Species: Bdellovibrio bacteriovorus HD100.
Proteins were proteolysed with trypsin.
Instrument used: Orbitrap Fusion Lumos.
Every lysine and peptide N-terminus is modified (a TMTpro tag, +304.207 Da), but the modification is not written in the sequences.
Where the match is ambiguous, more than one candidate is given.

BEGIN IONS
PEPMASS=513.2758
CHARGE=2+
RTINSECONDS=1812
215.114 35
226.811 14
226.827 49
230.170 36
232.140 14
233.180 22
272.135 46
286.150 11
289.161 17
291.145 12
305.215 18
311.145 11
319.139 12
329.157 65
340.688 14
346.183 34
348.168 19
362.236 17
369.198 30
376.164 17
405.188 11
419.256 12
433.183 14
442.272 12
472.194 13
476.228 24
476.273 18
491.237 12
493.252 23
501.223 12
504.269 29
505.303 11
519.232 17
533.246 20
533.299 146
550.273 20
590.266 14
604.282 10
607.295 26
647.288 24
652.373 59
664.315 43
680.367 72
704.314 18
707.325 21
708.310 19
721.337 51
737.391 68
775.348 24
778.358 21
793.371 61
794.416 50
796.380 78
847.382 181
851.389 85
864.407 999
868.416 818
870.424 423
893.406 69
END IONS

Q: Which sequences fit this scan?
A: {"GGGGFGGGR": "high, 99%"}

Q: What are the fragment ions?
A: y2-NH3 215.114 | y2 232.140 | y3-NH3 272.135 | y3 289.161 | cleaved tag 305.215 | y4-NH3 329.157 | y4 346.183 | b1 362.236 | b2 419.256 | y5-NH3 476.228 | b3 476.273 | y5 493.252 | p-H2O(2+) 504.269 | a4 505.303 | y6-NH3 533.246 | b4 533.299 | y6 550.273 | y7-NH3 590.266 | y7 607.295 | y8-NH3 647.288 | a5 652.373 | y8 664.315 | b5 680.367 | b6 737.391 | b7 794.416